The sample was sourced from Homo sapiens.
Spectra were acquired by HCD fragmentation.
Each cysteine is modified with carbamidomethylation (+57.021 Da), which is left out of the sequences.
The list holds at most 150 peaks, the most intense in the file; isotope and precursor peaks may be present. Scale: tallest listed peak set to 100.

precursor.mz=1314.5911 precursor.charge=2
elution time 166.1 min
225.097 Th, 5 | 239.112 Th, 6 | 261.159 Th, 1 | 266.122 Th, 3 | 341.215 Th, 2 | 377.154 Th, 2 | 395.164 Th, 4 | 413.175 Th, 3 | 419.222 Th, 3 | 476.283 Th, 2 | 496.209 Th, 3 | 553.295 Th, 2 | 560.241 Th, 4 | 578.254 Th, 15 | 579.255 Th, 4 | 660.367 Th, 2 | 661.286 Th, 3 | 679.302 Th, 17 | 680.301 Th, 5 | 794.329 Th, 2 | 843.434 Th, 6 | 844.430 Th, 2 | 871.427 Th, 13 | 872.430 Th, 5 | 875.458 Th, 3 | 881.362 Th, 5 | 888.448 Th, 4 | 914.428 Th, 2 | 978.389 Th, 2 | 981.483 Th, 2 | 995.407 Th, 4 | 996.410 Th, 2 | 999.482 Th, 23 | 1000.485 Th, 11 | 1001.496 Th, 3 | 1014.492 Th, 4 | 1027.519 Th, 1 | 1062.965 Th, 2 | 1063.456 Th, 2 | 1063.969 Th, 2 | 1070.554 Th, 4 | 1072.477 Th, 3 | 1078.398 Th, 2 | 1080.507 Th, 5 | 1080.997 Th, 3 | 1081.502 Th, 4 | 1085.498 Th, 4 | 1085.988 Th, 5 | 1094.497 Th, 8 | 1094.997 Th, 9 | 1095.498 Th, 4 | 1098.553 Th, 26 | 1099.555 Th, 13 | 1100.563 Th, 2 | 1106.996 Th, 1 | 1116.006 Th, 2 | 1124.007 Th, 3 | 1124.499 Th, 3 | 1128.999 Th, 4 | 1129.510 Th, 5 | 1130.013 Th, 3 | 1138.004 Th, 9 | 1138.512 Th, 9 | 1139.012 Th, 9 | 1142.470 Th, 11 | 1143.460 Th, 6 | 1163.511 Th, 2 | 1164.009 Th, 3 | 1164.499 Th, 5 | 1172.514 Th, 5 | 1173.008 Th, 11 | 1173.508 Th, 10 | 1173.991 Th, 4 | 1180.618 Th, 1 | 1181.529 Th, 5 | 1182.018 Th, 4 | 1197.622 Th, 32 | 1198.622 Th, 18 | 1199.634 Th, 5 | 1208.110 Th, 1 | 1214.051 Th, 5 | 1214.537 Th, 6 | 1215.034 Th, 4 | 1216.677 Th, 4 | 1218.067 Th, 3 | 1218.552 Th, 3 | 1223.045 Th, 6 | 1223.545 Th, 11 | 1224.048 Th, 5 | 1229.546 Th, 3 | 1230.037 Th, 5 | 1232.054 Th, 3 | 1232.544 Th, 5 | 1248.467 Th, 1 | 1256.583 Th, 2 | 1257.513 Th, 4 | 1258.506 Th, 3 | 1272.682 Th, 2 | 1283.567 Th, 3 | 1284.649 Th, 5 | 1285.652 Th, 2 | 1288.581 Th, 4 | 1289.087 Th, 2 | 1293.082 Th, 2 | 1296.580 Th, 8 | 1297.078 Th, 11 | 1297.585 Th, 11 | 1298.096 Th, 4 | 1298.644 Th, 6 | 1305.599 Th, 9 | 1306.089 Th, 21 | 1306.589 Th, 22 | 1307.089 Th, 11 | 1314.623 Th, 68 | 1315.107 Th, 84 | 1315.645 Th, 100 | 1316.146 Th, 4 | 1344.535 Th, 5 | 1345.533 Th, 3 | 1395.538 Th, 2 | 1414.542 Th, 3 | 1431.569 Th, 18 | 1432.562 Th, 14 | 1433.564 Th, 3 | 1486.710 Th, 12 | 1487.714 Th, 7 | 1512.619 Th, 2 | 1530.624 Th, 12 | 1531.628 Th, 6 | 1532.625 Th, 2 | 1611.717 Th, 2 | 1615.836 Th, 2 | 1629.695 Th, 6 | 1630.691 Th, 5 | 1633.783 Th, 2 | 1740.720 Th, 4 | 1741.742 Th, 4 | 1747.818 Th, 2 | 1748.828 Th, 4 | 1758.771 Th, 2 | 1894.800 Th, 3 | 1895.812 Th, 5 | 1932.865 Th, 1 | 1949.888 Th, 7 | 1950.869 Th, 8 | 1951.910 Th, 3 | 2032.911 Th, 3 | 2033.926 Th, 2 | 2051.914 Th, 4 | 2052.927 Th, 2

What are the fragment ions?
225.10 int HS, 239.11 int TH, 266.12 int HQ, 341.22 b4, 377.15 int EHQ-H2O, 395.16 int EHQ, 413.18 int THSS, 496.21 int TEHQ, 560.24 y5-H2O, 578.25 y5, 579.26 y5 M+1, 661.29 y6-H2O, 679.30 y6, 680.30 y6 M+1, 794.33 y7, 843.43 a8, 844.43 a8 M+1, 871.43 b8, 872.43 b8 M+1, 881.36 y8, 978.39 y9-NH3, 981.48 b9-H2O, 995.41 y9, 996.41 y9 M+1, 999.48 b9, 1000.49 b9 M+1, 1001.50 b9 M+2, 1062.97 y19++, 1070.55 a10, 1085.50 b20-H2O++, 1094.50 b20++, 1095.00 b20++ M+1, 1095.50 b20++ M+2, 1098.55 b10, 1099.56 b10 M+1, 1100.56 b10 M+2, 1129.00 b21-H2O++, 1138.00 b21++, 1138.51 b21++ M+1, 1139.01 b21++ M+2, 1142.47 y10, 1164.01 y21-H2O++, 1164.50 y21-NH3++, 1172.51 b22-H2O++, 1173.01 y21++, 1173.51 y21++ M+1, 1181.53 b22++, 1197.62 b11, 1198.62 b11 M+1, 1199.63 b11 M+2, 1223.05 b23-H2O++, 1223.55 b23-NH3++, 1224.05 b23-NH3++ M+1, 1229.55 y22++, 1230.04 y22++ M+1, 1232.05 b23++, 1257.51 y11, 1258.51 y11 M+1, 1284.65 b12, 1285.65 b12 M+1, 1305.60 prec-H2O++, 1306.09 prec-NH3++, 1306.59 prec-NH3++ M+1, 1307.09 prec-NH3++ M+2, 1344.54 y12, 1345.53 y12 M+1, 1414.54 y13-NH3, 1431.57 y13, 1432.56 y13 M+1, 1433.56 y13 M+2, 1486.71 b14, 1487.71 b14 M+1, 1512.62 y14-H2O, 1530.62 y14, 1531.63 y14 M+1, 1532.63 y14 M+2, 1629.70 y15, 1630.69 y15 M+1, 1633.78 b15, 1740.72 y16-NH3, 1747.82 b16, 1748.83 b16 M+1, 1894.80 y17, 1895.81 y17 M+1, 1932.87 b18-NH3, 1949.89 b18, 2032.91 b19-H2O, 2033.93 b19-H2O M+1

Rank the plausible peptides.
#1 GILGYTEHQVVSSDFNSDTHSSTF - 0.99

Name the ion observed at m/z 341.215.
Ion: b4. m/z: 341.215. Corresponds to the first 4 residues (GILG), charge 1+.